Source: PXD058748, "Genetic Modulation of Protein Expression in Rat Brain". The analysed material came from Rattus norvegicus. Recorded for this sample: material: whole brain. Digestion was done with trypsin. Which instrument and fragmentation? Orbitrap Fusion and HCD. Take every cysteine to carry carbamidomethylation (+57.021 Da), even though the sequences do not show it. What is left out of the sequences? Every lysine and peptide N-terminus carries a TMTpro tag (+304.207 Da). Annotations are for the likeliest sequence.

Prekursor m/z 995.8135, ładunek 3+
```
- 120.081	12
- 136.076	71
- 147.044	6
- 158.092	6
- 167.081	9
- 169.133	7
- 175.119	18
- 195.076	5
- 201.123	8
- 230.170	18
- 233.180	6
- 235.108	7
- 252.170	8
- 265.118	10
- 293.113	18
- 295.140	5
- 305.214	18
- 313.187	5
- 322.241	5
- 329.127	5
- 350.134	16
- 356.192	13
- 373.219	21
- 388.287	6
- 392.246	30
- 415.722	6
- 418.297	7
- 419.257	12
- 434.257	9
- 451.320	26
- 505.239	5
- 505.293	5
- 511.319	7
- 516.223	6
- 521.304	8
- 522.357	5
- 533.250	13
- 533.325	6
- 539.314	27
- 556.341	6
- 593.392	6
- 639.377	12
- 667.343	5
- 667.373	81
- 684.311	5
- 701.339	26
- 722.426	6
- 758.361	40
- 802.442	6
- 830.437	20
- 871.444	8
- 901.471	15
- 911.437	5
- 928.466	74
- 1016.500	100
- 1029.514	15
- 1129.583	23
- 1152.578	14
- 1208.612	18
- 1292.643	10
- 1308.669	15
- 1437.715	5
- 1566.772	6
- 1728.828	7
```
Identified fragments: b6 at 1016.500, b3 at 667.373, y9 at 928.466, Y immonium at 136.076, y7 at 758.361, b1 at 392.246, b2 at 539.314, y6 at 701.339, b7 at 1129.583, y3 at 373.219, b4 at 830.437, internal YE at 293.113, tag ion at 305.214, y1 at 175.119, internal YAD at 350.134, b5 at 901.471, y10 at 1029.514, y3-NH3 at 356.192, y4 at 533.250, a3 at 639.377, F immonium at 120.081, b8 at 1292.643, internal YE-CO at 265.118, b2-H2O at 521.304, y8 at 871.444, internal YA at 235.108, a2 at 511.319, y4-NH3 at 516.223, a4 at 802.442, y1-NH3 at 158.092, y9-NH3 at 911.437, internal PAC at 329.127, y6-NH3 at 684.311
Leading candidate: SFQYADIYEQM(ox)M(ox)LTGLGPACPTR - 99%
Elemental formula: C124[13C]7H202N30[15N]2O41S3
Theoretical neutral mass: 2984.4043 Da
Precursor error: +4.8 ppm
Intensity explained: 74%
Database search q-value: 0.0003
Precursor neutral mass: 2984.419 Da